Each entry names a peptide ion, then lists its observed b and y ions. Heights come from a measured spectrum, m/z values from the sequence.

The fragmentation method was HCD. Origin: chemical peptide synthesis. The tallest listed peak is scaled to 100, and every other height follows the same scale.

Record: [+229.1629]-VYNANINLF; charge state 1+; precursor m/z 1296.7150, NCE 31
329.239	26	b1
492.302	22	b2
606.345	39	b3
677.382	38	b4
791.425	100	b5
904.509	47	b6
1018.552	59	b7
1131.636	25	b8

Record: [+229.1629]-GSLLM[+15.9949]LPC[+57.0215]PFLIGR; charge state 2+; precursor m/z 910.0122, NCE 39
175.119	39	y1
232.140	18	y2
287.192	20	b1
345.224	21	y3
374.224	78	b2
458.309	13	y4
487.308	97	b3
600.392	92	b4
702.430	39	y6
747.427	32	b5
860.511	27	b6
959.513	100	y8
1072.597	36	y9
1117.595	10	b8

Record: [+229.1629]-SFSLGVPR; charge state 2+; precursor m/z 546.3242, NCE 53
175.119	60	y1
272.172	40	y2
317.202	44	b1
371.240	3	y3
428.262	8	y4
464.271	41	b2
541.346	6	y5
551.303	100	b3
628.378	5	y6
664.387	29	b4
721.408	34	b5
775.446	2	y7

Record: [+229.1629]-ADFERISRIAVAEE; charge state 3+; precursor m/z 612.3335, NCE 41
148.060	41	y1
277.103	7	y2
301.207	16	b1
348.140	7	y3
416.234	100	b2
424.727	16	b5^2
524.785	8	b7^2
563.303	38	b3
572.328	28	y10^2
602.835	8	b8^2
692.345	18	b4
694.896	7	b10^2
710.383	54	y12^2
744.430	7	b11^2
767.897	5	y13^2
874.463	11	y8
987.547	17	y9

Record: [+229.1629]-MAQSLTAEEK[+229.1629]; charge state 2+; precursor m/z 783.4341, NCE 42
361.211	100	b1
376.276	52	y1
432.248	76	b2
505.318	37	y2
560.306	71	b3
634.361	21	y3
647.338	67	b4
705.398	27	y4
760.422	29	b5
806.446	26	y5
861.470	27	b6
919.530	9	y6
932.507	13	b7
1006.562	13	y7
1061.550	13	b8
1134.620	3	y8
1190.592	6	b9
1205.657	8	y9

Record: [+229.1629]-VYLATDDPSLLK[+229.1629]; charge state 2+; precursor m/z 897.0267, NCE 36
329.239	41	b1
376.276	35	y1
489.360	18	y2
492.302	41	b2
602.444	7	y3
605.386	31	b3
676.423	21	b4
689.476	5	y4
777.471	7	b5
786.529	100	y5
892.498	18	b6
901.556	14	y6
1007.525	48	b7
1016.583	5	y7
1117.630	8	y8
1188.667	11	y9
1191.609	4	b9
1301.751	6	y10
1304.694	4	b10
1417.778	3	b11
1464.815	9	y11